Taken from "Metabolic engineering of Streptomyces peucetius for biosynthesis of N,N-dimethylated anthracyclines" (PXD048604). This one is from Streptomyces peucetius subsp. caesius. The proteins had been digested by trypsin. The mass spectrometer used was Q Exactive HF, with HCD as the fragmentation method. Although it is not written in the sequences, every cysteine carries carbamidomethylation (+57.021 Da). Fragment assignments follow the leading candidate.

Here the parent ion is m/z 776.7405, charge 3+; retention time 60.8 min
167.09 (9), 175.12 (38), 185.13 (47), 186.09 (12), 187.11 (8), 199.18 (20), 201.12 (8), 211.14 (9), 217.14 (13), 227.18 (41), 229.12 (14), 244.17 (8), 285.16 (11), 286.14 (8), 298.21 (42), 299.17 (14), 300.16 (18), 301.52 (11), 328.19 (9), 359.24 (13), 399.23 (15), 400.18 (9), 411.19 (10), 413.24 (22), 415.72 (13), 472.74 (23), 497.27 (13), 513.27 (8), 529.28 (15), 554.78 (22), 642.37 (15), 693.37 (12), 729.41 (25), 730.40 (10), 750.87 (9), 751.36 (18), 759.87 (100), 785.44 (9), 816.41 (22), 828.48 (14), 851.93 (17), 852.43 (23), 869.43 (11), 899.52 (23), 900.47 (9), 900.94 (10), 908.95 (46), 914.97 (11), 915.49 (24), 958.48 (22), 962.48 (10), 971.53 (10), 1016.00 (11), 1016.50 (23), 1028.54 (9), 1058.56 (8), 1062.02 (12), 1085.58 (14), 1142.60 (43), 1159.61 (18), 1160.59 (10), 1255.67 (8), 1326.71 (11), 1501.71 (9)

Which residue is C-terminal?
Residue: arginine (R).

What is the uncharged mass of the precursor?
The expression (m/z − 1.00728) × 3 evaluates to 2327.200 Da.

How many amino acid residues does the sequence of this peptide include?
20 amino acid residues.

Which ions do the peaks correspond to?
y1 +R at 175.12 | y3 +AL at 359.24 | y7 2+ at 497.27 | y8 2+ +D at 554.78 | y12 2+ at 759.87 | y13 2+ +L at 816.41 | y14 2+ +A at 851.93 | y15 2+ +N at 908.95 | y16 2+ +V at 958.48 | y17 2+ +D at 1016.00 | b2 +LA at 185.13 | b3 +L at 298.21 | b4 +D at 413.24 | y12-NH3 at 1501.71 | y12-H2O 2+ at 750.87 | y12-NH3 2+ at 751.36 | int VNA at 285.16 | int NAL at 299.17 | int ALD at 300.16 | int LDV at 328.19 | int ALDV at 399.23 | int DVNA at 400.18 | int PPTD at 411.19 | y14 2+ M+1 at 852.43 | y17 2+ M+1 at 1016.50

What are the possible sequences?
LALDVNALPPTDDRWYEALR, very strong, 99%

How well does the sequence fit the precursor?
The error is +3.7 ppm relative to the theoretical m/z of 776.7376.

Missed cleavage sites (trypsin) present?
Uncut after R14; total 1.

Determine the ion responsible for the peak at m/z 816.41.
mz=816.41; ion=y13 2+; description=the last 13 residues (LPPTDDRWYEALR), charge 2+

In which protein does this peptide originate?
Lipid II isoglutaminyl synthase (glutamine-hydrolyzing) subunit GatD (gatD, A0ABY6I1R1), residues 212 to 231.